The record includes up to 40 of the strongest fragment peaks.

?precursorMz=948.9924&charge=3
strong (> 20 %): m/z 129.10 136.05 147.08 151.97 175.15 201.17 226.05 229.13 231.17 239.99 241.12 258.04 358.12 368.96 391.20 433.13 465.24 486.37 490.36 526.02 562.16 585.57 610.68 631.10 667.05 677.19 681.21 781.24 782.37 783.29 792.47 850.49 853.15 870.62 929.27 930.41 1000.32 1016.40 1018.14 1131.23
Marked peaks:
ion	m/z
y1+	175.15
a2+	201.17
b2+	229.13
b3+	358.12
y3+	433.13
y7++	465.24
b4+	486.37
y4+	562.16
y16-H2O+++	667.05
y5+	677.19
y11++	681.21
y6+	792.47
y7+	929.27
y7+ M+1	930.41
y8+	1016.40
y9+ or y18++	1131.23
Peptide matches:
* VEEQVEDS(+79.97)DDEEDDDSHDDEEER, probability 98%
Modifications: phosphorylation on S8
Calculated mass: 2843.9527 Da
Intensity explained: 43%
Bonds covered: 11 of 22
Protein's organism: Mus musculus
Order not shown by the fragments: V1-E2, V5-E12

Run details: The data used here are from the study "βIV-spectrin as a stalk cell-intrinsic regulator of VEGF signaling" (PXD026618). Sampled organism(s): Mus musculus. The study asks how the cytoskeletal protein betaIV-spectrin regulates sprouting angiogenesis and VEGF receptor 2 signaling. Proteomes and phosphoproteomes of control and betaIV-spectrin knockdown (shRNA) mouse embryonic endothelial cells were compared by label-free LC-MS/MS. Sample conditions: material: endothelial cells; extract: phosphopeptide enrichment, TiO2. Spectra from Orbitrap Fusion Lumos. Expect fragment mass errors of up to 0.5 m/z.